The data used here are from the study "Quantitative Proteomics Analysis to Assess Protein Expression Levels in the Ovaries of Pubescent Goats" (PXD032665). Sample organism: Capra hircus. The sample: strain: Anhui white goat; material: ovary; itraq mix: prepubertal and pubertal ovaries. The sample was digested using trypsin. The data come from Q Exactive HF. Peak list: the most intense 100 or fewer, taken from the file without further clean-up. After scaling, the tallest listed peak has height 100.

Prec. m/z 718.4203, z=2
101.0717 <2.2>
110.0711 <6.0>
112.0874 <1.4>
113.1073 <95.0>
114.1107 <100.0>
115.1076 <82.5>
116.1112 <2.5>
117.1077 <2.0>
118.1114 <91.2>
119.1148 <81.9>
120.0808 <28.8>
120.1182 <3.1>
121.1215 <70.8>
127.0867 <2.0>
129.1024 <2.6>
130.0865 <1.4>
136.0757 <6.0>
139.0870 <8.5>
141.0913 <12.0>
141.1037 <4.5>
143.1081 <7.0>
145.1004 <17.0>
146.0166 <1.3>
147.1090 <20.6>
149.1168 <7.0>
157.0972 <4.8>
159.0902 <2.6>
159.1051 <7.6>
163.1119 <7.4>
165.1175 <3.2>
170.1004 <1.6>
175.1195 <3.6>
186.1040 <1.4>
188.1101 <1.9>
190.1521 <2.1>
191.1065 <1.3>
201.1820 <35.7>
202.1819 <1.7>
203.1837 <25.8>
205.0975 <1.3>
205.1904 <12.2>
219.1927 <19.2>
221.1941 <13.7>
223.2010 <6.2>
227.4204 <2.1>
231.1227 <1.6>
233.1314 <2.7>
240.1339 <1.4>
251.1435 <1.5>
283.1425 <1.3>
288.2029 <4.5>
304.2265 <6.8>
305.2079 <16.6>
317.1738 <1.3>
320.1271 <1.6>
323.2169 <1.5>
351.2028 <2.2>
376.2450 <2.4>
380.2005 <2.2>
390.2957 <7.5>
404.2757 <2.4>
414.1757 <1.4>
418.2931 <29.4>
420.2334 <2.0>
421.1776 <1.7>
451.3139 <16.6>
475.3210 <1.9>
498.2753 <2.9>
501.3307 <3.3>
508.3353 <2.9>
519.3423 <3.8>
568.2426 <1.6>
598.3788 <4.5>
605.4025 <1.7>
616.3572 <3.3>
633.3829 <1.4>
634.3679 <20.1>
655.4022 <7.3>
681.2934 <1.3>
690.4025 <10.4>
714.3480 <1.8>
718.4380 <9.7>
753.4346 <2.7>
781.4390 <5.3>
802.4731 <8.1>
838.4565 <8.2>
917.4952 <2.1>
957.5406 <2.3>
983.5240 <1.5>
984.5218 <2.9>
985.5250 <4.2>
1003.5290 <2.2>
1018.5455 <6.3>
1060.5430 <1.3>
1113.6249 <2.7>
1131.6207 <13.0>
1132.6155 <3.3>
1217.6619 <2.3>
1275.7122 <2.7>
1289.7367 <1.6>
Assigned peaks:
451.3139 → y1
598.3788 → y2
655.4022 → y3
802.4731 → y4
917.4952 → y5
1018.5455 → y6
418.2931 → b1
519.3423 → b2
634.3679 → b3
781.4390 → b4
838.4565 → b5
985.5250 → b6
501.3307 → b2-H2O
616.3572 → b3-H2O
390.2957 → a1
113.1073 → reporter ion
114.1107 → reporter ion
115.1076 → reporter ion
116.1112 → reporter ion
117.1077 → reporter ion
118.1114 → reporter ion
119.1148 → reporter ion
120.1182 → reporter ion
121.1215 → reporter ion
Ranked matches:
- [iTRAQ8plex]-ITDFGFK[iTRAQ8plex]	99%
Mods: an iTRAQ 8-plex tag on the N-terminus and an iTRAQ 8-plex tag on K7
Chemical formula: C54[13C]14H106N14[15N]2O17
Calculated monoisotopic mass: 1434.8332 Da
Share of listed intensity explained: 61%
Observed mass: 1434.826 Da